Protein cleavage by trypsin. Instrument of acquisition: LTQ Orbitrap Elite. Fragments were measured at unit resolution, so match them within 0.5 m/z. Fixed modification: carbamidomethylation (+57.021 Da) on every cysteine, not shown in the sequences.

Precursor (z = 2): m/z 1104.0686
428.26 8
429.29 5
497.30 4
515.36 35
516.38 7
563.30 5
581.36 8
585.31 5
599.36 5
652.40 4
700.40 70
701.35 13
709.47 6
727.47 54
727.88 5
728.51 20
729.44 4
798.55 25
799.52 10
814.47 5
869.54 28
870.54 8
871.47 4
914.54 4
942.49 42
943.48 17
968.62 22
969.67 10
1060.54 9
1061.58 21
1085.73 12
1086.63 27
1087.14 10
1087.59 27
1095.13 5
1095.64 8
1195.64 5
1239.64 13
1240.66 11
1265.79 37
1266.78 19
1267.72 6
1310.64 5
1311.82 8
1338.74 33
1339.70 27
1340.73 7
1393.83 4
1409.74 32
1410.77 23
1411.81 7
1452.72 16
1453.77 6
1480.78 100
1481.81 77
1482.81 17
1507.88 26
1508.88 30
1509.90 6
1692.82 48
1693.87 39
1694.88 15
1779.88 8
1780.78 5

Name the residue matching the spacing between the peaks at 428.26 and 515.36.
The separation is 87.10, consistent with serine (S) at residue mass 87.03.

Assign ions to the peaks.
y4 428.26
y5 515.36
y7 727.47
y8 798.55
y9 869.54
y10 968.62
y13 1265.79
y15 1393.83
y16 1507.88
b5 585.31
b6 700.40
b7 814.47
b8 871.47
b9 942.49
b12 1239.64
b13 1338.74
b14 1409.74
b15 1480.78
b17 1692.82
b18 1779.88
y7-H2O 709.47
b4-NH3 497.30
a9 914.54
a13 1310.64
precursor-H2O^2 1095.13
y5 M+1 516.38
b6 M+1 701.35
y8 M+1 799.52
y9 M+1 870.54
b9 M+1 943.48
b12 M+1 1240.66
y13 M+1 1266.78
b13 M+1 1339.70
b14 M+1 1410.77
b15 M+1 1481.81
y16 M+1 1508.88
b18 M+1 1780.78

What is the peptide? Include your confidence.
1. IRDEADNGAPTVVAAPDSPLAK (0.99)

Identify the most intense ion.
The ion b15 accounts for m/z 1480.78: the first 15 residues (IRDEADNGAPTVVAA), charge 1+.

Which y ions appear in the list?
y4, y5, y7, y8, y9, y10, y13, y15 and y16.